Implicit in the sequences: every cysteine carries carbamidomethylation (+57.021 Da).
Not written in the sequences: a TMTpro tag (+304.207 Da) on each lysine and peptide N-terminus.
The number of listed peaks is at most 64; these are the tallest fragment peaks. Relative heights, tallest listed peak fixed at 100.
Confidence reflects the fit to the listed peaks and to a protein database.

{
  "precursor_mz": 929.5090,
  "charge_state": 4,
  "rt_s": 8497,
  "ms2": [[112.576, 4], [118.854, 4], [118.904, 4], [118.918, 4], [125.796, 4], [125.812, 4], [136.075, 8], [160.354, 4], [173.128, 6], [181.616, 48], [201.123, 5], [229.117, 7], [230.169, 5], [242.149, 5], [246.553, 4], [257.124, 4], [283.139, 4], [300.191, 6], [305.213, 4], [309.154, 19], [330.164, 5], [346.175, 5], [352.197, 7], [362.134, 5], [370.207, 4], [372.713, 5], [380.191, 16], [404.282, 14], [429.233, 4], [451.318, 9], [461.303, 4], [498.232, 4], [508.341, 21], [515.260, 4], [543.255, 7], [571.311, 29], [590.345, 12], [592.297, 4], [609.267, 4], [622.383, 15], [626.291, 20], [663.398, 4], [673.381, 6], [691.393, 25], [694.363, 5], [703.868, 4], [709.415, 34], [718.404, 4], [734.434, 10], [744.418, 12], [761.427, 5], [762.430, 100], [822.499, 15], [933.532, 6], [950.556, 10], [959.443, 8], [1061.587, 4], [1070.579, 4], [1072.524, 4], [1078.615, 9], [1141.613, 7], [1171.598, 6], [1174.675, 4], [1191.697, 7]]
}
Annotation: 136.075: immonium Y | 173.128: TV-CO internal | 201.123: TV internal | 229.117: DL internal | 242.149: IQ internal | 257.124: QQ internal | 283.139: PNA internal | 300.191: SIV internal | 305.213: intact tag | 309.154: PPN internal | 330.164: TDL internal | 370.207: IQQ internal | 380.191: APPN internal | 404.282: b1+ | 429.233: VTDL internal | 451.318: y1+ | 461.303: b2+ | 508.341: y2+ | 543.255: PPNAY internal | 590.345: b3+ | 622.383: y3+ | 663.398: a4+ | 673.381: b4-H2O+ | 691.393: b4+ | 709.415: y4+ | 734.434: a5+ | 744.418: b5-H2O+ | 762.430: b5+ | 822.499: y5+ | 933.532: y6-NH3+ | 950.556: y6+ | 1061.587: y7-NH3+ | 1070.579: b8+ | 1078.615: y7+ | 1141.613: b9+ | 1174.675: y8-NH3+ | 1191.697: y8+
Top candidate: VGETAPPNAYTVTDLVEYSIVIQQLSNGK (confident, 99%)
Modifications: only the fixed ones
Cleavages seen: 15 of 28
From protein: Dolichyl-diphosphooligosaccharide--protein glycosyltransferase 48 kDa subunit (DDOST, P39656)
Residues: 316-344
Protein's organism: Homo sapiens

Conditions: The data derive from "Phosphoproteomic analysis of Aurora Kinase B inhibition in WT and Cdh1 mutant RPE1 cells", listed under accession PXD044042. The sample material stems from Homo sapiens. Digestion protease: trypsin. The peptide ions were fragmented by HCD; the mass spectrometer was Orbitrap Eclipse.